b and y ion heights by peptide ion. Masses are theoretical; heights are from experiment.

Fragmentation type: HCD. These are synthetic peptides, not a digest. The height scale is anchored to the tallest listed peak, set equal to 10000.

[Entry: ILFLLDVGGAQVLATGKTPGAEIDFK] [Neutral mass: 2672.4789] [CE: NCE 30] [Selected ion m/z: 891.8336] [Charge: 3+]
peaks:
147.113; 1300 "y1"
227.175; 8901 "b2"
294.181; 4199 "y2"
326.171; 300 "y5++"
374.244; 10000 "b3"
409.208; 1300 "y3"
487.328; 3601 "b4"
522.292; 1000 "y4"
600.412; 400 "b5"
651.335; 300 "y5"
667.851; 400 "y13++"
715.439; 1200 "b6"
722.372; 300 "y6"
724.393; 500 "y14++"
773.927; 400 "y15++"
779.393; 300 "y7"
837.957; 800 "y16++"
876.446; 4900 "y8"
901.986; 1801 "y18++"
930.497; 7700 "y19++"
977.494; 2100 "y9"
980.031; 3101 "y20++"
1037.544; 6499 "y21++"
1094.086; 5298 "y22++"
1105.589; 1000 "y10"
1150.628; 2400 "y23++"
1162.610; 2400 "y11"
1224.163; 1400 "y24++"
1263.658; 1700 "y12"
1334.695; 2100 "y13"
1447.779; 2000 "y14"

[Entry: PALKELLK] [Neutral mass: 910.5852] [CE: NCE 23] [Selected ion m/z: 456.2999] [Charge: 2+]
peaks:
147.113; 5898 "y1"
169.097; 6602 "b2"
260.197; 1100 "y2"
282.181; 2200 "b3"
372.255; 700 "y6++"
373.281; 1400 "y3"
383.247; 900 "b7++"
407.773; 3401 "y7++"
410.276; 900 "b4"
502.324; 1500 "y4"
539.319; 1300 "b5"
630.419; 3401 "y5"
652.403; 2000 "b6"
743.503; 10000 "y6"
765.487; 7402 "b7"
814.540; 5601 "y7"

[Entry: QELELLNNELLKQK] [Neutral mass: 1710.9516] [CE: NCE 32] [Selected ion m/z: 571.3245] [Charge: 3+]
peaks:
147.113; 2100 "y1"
258.108; 2200 "b2"
275.171; 3000 "y2"
315.221; 500 "y5++"
371.193; 400 "b3"
403.266; 3999 "y3"
436.764; 1300 "y7++"
493.785; 5000 "y8++"
500.235; 900 "b4"
516.350; 3999 "y4"
550.327; 8799 "y9++"
606.869; 10000 "y10++"
613.319; 1000 "b5"
629.434; 4900 "y5"
671.390; 6201 "y11++"
726.403; 400 "b6"
727.932; 3899 "y12++"
758.477; 2500 "y6"
783.430; 300 "b13++"
792.454; 700 "y13++"
840.446; 800 "b7"
872.520; 2700 "y7"
986.563; 5098 "y8"
1099.647; 1801 "y9"
1212.731; 400 "y10"

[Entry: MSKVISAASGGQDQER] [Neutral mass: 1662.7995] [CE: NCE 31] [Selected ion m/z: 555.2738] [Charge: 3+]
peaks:
175.119; 2300 "y1"
219.080; 500 "b2"
274.127; 100 "y4++"
304.162; 1801 "y2"
323.683; 100 "b6++"
338.156; 700 "y5++"
347.175; 800 "b3"
359.202; 1000 "b7++"
366.667; 900 "y6++"
394.720; 400 "b8++"
395.178; 800 "y7++"
432.220; 4299 "y3"
438.236; 300 "b9++"
438.694; 1500 "y8++"
446.243; 1300 "b4"
474.212; 400 "y9++"
547.247; 8901 "y4"
559.327; 1400 "b5"
646.359; 800 "b6"
675.306; 3601 "y5"
717.396; 2700 "b7"
732.327; 6899 "y6"
766.887; 400 "y15++"
788.433; 1801 "b8"
789.349; 10000 "y7"
875.466; 300 "b9"
876.381; 8398 "y8"
947.418; 1600 "y9"
1018.455; 200 "y10"
1105.487; 400 "y11"
1218.571; 200 "y12"
1317.639; 200 "y13"

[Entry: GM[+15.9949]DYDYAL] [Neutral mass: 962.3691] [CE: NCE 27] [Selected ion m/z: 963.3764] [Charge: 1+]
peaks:
205.064; 3201 "b2"
320.091; 8198 "b3"
366.202; 800 "y3"
483.154; 4800 "b4"
598.181; 8701 "b5"
761.245; 9702 "b6"
832.282; 10000 "b7"